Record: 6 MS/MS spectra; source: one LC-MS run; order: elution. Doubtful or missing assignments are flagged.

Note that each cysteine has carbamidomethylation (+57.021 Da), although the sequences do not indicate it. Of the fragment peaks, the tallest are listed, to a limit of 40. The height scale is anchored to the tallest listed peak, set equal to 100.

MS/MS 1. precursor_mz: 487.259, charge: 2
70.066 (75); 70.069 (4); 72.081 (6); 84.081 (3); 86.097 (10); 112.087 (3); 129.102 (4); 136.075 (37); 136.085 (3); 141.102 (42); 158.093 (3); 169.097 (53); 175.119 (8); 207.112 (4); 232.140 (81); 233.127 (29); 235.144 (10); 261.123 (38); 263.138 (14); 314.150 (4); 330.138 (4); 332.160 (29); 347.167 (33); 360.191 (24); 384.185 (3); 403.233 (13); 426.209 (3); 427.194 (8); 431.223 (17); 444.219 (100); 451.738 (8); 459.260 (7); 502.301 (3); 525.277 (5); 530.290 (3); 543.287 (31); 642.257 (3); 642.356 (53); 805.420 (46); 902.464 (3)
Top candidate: unassigned
Precursor neutral mass: 972.503 Da

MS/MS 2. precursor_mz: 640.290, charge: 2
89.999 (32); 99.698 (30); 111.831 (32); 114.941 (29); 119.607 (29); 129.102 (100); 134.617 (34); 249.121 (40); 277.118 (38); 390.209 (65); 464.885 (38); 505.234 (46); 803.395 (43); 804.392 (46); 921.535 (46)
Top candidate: AMLCEDGIQSR
Assignment confidence: doubtful, 25%
Also possible: anything else [leaning, 75%]
Precursor neutral mass: 1278.565 Da
Fragment assignments: y3 = 390.209, y7 = 804.392

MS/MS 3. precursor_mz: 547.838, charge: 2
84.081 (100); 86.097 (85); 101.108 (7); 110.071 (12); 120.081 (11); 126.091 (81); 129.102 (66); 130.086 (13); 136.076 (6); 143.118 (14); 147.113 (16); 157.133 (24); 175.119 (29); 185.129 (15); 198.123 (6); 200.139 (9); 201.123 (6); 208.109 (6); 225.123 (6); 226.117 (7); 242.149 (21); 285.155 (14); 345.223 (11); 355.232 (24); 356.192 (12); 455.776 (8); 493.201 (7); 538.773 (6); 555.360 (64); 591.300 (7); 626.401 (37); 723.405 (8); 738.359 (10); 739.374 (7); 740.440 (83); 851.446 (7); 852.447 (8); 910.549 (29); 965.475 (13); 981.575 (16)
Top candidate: IAK(ac)NAPIAVR
Assignment confidence: confident, 99%
PTMs: acetylation on K3
Intensity explained: 63%
Precursor neutral mass: 1093.661 Da
Fragment assignments: y1 = 175.119, y3 = 345.223, y5 = 555.360, y6 = 626.401, y7 = 740.440, y8 = 910.549, y8^2+ = 455.776, y9 = 981.575, b2 = 185.129, b3 = 355.232, y7-NH3 = 723.405, a2 = 157.133, internal AK(ac) = 242.149, internal K(ac)N = 285.155, internal AK(ac)N = 356.192, immonium L/I = 86.097, immonium K(ac)-NH3 = 126.091, immonium K(ac) = 143.118

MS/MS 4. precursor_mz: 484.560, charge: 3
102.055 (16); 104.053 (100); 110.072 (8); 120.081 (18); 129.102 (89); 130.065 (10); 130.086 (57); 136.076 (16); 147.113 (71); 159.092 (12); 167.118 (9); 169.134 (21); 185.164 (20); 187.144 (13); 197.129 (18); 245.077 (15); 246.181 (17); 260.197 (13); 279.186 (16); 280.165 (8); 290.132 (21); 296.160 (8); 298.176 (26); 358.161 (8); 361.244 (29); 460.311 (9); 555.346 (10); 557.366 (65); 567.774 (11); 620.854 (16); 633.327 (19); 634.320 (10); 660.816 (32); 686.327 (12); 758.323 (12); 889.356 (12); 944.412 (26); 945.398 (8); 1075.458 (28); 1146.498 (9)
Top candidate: no confident match
Precursor neutral mass: 1450.658 Da

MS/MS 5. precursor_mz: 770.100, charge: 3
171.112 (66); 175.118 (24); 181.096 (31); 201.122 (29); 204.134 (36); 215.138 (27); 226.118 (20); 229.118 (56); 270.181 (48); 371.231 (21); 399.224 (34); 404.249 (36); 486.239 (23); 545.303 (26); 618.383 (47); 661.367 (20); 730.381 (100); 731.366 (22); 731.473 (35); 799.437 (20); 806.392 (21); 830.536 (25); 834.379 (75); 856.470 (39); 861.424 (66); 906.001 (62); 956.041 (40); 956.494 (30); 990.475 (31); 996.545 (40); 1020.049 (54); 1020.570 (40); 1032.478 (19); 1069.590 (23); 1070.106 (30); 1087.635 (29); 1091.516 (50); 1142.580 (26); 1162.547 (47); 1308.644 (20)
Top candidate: not identified
Precursor neutral mass: 2307.278 Da

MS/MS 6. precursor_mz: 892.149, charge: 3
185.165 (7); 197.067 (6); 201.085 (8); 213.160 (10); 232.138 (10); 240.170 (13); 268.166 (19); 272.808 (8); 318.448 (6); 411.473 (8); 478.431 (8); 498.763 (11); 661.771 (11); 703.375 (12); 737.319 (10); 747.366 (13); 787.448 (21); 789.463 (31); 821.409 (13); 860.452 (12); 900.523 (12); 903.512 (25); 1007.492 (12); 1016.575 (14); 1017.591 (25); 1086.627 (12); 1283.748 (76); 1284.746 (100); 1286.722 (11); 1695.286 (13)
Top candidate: unknown
Precursor neutral mass: 2673.425 Da

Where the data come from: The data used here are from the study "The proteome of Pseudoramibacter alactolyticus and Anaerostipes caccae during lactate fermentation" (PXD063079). Organisms in this study: Anaerostipes caccae and Pseudoramibacter alactolyticus. The digestion used trypsin. Acquisition details: instrument Q Exactive, fragmentation HCD.